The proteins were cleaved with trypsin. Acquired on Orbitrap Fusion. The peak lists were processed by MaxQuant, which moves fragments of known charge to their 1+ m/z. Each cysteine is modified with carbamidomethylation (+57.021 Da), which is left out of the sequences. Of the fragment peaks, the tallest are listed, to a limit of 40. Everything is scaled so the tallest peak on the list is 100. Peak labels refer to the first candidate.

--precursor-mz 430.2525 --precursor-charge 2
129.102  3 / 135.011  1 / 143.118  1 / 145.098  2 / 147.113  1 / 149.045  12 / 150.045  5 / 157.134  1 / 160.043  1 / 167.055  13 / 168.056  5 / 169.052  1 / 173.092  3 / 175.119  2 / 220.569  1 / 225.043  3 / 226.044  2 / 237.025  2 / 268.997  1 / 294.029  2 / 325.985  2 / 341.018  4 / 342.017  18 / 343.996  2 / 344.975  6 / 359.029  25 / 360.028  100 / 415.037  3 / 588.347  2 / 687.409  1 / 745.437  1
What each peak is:
175.119: y1 +R
588.347: y6
687.409: y7 +V
173.092: b2 +TA
145.098: a2
Peptide matches:
1. TAVALTAGR, fairly high
PTMs: none | Monoisotopic mass: 858.4923 Da | Mass error: -2.2 ppm | Share of listed intensity explained: 5% | Bonds covered: 3 of 8 | Measured neutral mass: 858.490 Da | Order not shown by the fragments: T1-A2, A4-G8